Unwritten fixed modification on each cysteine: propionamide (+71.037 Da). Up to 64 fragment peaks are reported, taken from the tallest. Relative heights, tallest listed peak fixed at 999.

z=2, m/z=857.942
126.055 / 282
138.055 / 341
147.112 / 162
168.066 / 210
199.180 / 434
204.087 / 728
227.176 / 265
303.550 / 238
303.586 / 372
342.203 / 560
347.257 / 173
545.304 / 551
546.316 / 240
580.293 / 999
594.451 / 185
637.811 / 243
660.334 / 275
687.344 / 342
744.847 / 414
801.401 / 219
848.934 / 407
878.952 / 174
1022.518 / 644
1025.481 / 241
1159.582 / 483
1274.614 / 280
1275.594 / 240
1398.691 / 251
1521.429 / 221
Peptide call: LIDVDHYAKDEVAAR [very strong, 99%]
PTMs: none; Molecular formula: C75H119N21O25; Calculated monoisotopic mass: 1713.8686 Da; Share of listed intensity explained: 59%; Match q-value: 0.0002; Protein match: Spectrin alpha chain, non-erythrocytic 1 (SPTAN1, A0A3Q1N827); Protein positions: 638-652; Taxon: Bos taurus; Stretches of unproven order: Y7-K9, E11-V12, A13-R15
Peak assignments:
199.180 → a2
227.176 → b2
342.203 → b3
545.304 → y5
580.293 → y10++
637.811 → y11++
660.334 → y6
687.344 → y12++
801.401 → y14++
848.934 → prec-H2O++
1022.518 → y9
1159.582 → y10
1274.614 → y11
1398.691 → b12

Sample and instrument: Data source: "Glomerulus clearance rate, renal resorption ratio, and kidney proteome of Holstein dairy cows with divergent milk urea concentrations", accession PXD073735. The sample was sourced from Bos taurus. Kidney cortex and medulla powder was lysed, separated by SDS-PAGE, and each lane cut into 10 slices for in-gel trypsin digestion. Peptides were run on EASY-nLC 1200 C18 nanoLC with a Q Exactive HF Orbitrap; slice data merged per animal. Protein digestion was performed with trypsin. Analysis was carried out on Q Exactive HF.